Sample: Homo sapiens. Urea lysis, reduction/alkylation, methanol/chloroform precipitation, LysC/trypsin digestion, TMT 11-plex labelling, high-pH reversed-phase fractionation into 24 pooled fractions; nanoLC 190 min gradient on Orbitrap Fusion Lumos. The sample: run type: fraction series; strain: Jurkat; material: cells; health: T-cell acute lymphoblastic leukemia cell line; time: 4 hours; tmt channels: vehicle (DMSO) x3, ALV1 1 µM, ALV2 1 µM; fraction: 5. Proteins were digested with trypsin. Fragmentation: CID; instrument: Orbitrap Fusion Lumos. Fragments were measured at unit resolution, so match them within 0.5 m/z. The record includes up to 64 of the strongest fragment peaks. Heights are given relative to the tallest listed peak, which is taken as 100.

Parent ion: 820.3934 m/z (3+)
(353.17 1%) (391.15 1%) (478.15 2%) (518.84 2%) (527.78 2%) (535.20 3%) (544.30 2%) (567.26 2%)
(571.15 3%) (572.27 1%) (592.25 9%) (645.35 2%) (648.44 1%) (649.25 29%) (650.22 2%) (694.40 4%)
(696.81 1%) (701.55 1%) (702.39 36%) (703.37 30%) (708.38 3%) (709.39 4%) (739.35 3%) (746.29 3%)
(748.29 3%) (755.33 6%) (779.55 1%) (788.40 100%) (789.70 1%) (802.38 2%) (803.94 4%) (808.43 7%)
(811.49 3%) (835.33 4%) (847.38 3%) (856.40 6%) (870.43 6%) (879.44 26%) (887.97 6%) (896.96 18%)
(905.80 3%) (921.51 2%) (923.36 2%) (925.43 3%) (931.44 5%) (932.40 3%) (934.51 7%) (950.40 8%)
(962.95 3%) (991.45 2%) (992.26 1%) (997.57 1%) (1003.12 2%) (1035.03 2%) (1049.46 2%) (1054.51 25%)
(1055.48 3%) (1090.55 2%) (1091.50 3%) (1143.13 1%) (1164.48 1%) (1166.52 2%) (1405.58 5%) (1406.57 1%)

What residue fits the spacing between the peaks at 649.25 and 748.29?
The residue matching the gap of 99.04 is valine (V), residue mass 99.07.

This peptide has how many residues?
It contains 23 residues.

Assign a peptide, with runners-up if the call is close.
1. [+229.1629]-WQGTPGPTPGSDVDSVGGGSESR [99%]

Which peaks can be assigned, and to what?
b4 = 702.39 | y7 = 649.25 | y19^2 = 879.44 | b8 = 1054.51 | b16-18^2 = 896.96 | y6 = 592.25 | y10 = 950.40 | b17^2 = 934.51 | b13^2 = 755.33 | y19-18^2 = 870.43 | y15 = 1405.58 | y9 = 835.33 | y15-18^2 = 694.40 | b14-18^2 = 803.94 | b15-18^2 = 847.38 | b8 iso1 = 1055.48 | y5 = 535.20 | y8 = 748.29 | b18^2 = 962.95 | b13-18^2 = 746.29 | b19^2 = 991.45 | y11 = 1049.46 | b2 = 544.30 | y7 iso1 = 650.22 | y17^2 = 802.38 | y12 = 1164.48 | y15 iso1 = 1406.57

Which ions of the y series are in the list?
y5, y6, y7, y8, y9, y10, y11, y12, y15, y17 and y19.